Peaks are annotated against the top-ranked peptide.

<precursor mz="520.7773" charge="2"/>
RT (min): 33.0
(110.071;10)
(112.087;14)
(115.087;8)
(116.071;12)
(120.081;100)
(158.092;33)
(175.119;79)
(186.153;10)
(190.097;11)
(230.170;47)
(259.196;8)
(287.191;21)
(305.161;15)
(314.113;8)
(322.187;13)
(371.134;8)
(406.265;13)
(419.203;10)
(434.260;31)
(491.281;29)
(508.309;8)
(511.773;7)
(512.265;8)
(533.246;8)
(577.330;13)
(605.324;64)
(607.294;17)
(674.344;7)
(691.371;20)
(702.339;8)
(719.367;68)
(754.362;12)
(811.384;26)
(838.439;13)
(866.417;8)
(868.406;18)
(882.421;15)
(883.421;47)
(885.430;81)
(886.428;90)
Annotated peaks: y1 +R 175.119; y2 +F 322.187; y5 +GNN 607.294; y6 +F 754.362; b1 +[+229.1629]-G 287.191; b2 +F 434.260; b3 +G 491.281; b4 +N 605.324; b5 +N 719.367; y1-NH3 158.092; y2-NH3 305.161; y3-NH3 419.203; y4-NH3 533.246; b5-NH3 702.339; a1 259.196; a2 406.265; a4 577.330; a5 691.371; precursor-H2O++ 511.773; precursor-NH3++ 512.265; immonium R-NH3 112.087; immonium F 120.081; cleaved tag 230.170
Proposed peptide: [+229.1629]-GFGNNFR
Match confidence: 0.99
PTMs: a TMT 6/10/11-plex tag on the N-terminus | Molecular formula: C44[13C]4H70N13[15N]O12 | Precursor mass error: -0.2 ppm | Neutral mass: 1039.540 Da

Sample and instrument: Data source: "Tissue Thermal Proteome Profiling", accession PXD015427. The sample was taken from Rattus norvegicus. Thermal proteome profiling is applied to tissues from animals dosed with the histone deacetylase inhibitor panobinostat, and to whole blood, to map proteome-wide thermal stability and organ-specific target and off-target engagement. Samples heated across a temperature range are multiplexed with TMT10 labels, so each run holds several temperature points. Digested with trypsin. Measured on Q Exactive (HCD).